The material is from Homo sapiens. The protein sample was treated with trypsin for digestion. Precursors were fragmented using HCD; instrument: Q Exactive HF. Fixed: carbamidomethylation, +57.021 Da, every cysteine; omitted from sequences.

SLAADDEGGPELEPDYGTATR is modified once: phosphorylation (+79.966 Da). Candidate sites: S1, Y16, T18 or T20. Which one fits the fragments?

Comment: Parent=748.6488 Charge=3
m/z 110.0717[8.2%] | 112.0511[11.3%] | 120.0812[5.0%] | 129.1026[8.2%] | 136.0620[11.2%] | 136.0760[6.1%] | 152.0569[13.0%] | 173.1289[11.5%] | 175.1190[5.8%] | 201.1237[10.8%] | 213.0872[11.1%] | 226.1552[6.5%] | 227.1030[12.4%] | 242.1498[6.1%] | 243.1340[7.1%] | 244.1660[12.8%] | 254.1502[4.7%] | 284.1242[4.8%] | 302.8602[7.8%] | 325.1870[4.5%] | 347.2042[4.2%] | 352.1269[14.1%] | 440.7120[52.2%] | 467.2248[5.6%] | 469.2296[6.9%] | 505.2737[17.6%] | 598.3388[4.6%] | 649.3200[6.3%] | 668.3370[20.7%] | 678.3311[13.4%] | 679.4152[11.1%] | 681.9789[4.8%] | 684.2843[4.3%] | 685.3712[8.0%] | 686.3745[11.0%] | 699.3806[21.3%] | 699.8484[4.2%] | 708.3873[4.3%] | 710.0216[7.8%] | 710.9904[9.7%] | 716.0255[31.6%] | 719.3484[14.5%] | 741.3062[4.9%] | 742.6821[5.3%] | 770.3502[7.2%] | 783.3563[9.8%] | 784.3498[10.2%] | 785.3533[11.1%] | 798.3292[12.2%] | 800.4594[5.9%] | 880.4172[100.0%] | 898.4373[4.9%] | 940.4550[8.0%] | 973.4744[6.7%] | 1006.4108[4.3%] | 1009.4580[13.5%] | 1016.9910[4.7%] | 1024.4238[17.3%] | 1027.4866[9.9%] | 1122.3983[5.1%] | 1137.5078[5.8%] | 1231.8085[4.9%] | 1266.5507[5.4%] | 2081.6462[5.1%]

The ion evidence from y8^2 at 440.7120, y6 at 668.3370 and y8 at 880.4172 matches a modified S1 and not a modification on Y16. The signal assigned to y8^2 at 440.7120, y6 at 668.3370 and y8 at 880.4172 is compatible with S1 and not with T18. Looking at y8^2 at 440.7120, y6 at 668.3370 and y8 at 880.4172, the match is with S1, not with T20. The position is S1, as in S[Phospho]LAADDEGGPELEPDYGTATR.

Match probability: 0.99
Ion assignments: 175.1190 -> y1; 347.2042 -> y3; 505.2737 -> y5; 668.3370 -> y6; 783.3563 -> y7; 880.4172 -> y8; 440.7120 -> y8^2; 1009.4580 -> y9; 352.1269 -> b3; 1122.3983 -> b11; 254.1502 -> b3-H3PO4; 325.1870 -> b4-H3PO4; 684.2843 -> b7-H3PO4; 741.3062 -> b8-H3PO4; 798.3292 -> b9-H3PO4; 1024.4238 -> b11-H3PO4; 1137.5078 -> b12-H3PO4; 1266.5507 -> b13-H3PO4; 213.0872 -> int(PD); 227.1030 -> int(PE); 243.1340 -> int(EL); 284.1242 -> int(GPE); 469.2296 -> int(PELE); 136.0760 -> Y immonium